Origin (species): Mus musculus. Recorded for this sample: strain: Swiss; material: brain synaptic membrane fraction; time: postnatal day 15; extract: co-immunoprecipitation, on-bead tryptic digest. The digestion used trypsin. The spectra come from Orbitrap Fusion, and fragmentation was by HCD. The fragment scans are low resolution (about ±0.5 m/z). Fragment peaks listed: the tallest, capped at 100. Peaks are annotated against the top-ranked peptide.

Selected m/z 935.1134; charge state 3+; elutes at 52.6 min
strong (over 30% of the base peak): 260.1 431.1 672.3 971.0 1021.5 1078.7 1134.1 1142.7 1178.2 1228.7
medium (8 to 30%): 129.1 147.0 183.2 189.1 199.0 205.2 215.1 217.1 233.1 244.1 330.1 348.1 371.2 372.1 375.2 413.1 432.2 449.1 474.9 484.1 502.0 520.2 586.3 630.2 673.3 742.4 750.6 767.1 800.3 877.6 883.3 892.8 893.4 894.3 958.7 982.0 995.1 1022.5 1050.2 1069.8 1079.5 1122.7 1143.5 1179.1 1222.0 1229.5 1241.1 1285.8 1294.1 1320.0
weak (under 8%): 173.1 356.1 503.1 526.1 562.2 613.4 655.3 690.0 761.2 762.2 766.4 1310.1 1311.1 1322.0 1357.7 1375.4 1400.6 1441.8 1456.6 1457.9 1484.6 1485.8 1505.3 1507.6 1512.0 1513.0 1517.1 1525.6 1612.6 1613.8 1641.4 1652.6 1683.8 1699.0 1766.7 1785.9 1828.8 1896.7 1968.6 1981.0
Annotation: 129.1 (y1-H2O+), 147.0 (y1+), 189.1 (a2+), 199.0 (b2-H2O+), 217.1 (b2+), 260.1 (y2+), 330.1 (b3-H2O+), 348.1 (b3+), 375.2 (y3+), 431.1 (b4-H2O+), 449.1 (b4+), 520.2 (b5+), 630.2 (b6-H2O+), 655.3 (y6-NH3+), 672.3 (y6+), 673.3 (y6+ isotope), 742.4 (y13++ or b14++), 800.3 (y8+), 877.6 (b16++), 892.8 (y16++), 971.0 (y18++), 1021.5 (y19++), 1078.7 (y20++), 1142.7 (y21++), 1178.2 (y22++), 1228.7 (y23++), 1294.1 (y24++), 1320.0 (b25-H2O++), 1766.7 (y16-H2O+)
Candidates, best first:
* DTMTAQNTGVSTLYRNSYGAPAEDIK, firm, 99%
Chemical formula: C118H187N33O44S
Monoisotopic mass: 2802.3130 Da
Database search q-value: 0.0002
From protein: Catenin delta-2 (Ctnnd2, O35927)
Position in protein: 1133-1158
Species: Mus musculus
Neutral mass: 2802.318 Da
Order not shown by the fragments: D1-T2, G9-V10, S11-N16, S17-Y18, G19-A20, P21-E23